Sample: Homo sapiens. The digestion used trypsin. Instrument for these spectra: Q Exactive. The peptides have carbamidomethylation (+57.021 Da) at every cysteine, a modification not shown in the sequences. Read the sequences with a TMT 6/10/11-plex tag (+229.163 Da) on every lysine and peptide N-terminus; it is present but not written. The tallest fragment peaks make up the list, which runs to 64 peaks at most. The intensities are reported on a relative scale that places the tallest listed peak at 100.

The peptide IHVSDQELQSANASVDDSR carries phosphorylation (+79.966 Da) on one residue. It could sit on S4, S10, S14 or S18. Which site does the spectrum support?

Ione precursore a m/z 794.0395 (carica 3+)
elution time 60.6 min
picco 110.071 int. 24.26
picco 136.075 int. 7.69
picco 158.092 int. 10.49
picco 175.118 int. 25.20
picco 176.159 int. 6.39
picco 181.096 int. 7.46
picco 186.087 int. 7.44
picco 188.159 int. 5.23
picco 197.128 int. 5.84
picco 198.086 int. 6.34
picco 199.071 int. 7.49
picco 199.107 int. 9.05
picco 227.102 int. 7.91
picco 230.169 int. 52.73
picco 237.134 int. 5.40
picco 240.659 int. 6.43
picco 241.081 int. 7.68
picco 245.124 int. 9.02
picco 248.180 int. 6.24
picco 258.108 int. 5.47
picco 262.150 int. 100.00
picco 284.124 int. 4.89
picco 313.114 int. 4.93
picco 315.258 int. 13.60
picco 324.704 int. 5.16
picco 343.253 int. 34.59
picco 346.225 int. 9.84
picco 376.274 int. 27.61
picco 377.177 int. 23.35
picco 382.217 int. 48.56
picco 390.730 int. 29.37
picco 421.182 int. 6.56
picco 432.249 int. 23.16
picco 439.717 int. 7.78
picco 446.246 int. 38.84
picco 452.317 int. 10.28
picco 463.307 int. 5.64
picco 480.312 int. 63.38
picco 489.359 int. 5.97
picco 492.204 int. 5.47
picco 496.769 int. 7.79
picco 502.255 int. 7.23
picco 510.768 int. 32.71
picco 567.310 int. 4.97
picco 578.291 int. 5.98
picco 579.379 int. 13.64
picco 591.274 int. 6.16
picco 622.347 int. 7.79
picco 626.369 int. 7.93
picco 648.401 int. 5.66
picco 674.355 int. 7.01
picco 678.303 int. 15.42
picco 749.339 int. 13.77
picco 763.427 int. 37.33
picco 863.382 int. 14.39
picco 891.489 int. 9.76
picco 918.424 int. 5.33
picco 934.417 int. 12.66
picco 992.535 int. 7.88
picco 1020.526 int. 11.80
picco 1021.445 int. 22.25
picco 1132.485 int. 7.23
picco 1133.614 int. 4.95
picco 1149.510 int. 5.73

The peptide is IHVS[+79.9663]DQELQSANASVDDSR, with the modification on S4. Ion evidence (y10 at 1021.445 and y11 at 1149.510) fits S4, not S10. y6 at 678.303, y8 at 863.382 and y10 at 1021.445: consistent with S4, not with S14. The modification must be on S4, not on S18, to fit y2 at 262.150, y3 at 377.177 and y10 at 1021.445.

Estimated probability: 99%
Peaks accounted for: 175.118: y1, 262.150: y2, 377.177: y3, 492.204: y4, 591.274: y5, 678.303: y6, 749.339: y7, 863.382: y8, 934.417: y9, 1021.445: y10, 1149.510: y11, 343.253: b1, 480.312: b2, 240.659: b2++, 579.379: b3, 158.092: y1-NH3, 245.124: y2-NH3, 1132.485: y11-NH3, 648.401: b4-H3PO4, 324.704: b4-H3PO4++, 763.427: b5-H3PO4, 382.217: b5-H3PO4++, 891.489: b6-H3PO4, 446.246: b6-H3PO4++, 1020.526: b7-H3PO4, 510.768: b7-H3PO4++, 1133.614: b8-H3PO4, 567.310: b8-H3PO4++, 315.258: a1, 452.317: a2, 186.087: int. AN, 237.134: int. HV, 258.108: int. QE, 110.071: H immonium, 230.169: whole tag